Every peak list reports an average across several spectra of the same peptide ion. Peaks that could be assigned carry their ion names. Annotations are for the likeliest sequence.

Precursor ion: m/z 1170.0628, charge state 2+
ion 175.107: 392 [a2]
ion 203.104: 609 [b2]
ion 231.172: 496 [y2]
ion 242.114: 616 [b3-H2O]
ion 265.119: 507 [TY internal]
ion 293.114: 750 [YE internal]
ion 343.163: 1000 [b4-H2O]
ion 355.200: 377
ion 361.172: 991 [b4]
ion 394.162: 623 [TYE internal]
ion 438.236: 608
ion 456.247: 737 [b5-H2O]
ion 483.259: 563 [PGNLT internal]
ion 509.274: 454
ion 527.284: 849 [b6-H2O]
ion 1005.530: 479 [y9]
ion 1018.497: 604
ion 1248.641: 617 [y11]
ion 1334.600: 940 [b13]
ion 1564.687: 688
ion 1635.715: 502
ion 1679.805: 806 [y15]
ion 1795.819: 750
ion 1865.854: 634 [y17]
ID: TTGTLADGC[Carbamidomethyl]DVSRPGNLTYEIV
Estimated confidence: 90%
PTMs: carbamidomethylation on C9; Monoisotopic mass: 2338.1111 Da; Share of listed intensity explained: 74%; Species: Escherichia coli

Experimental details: Sample species: Escherichia coli. Which fragmentation method? HCD.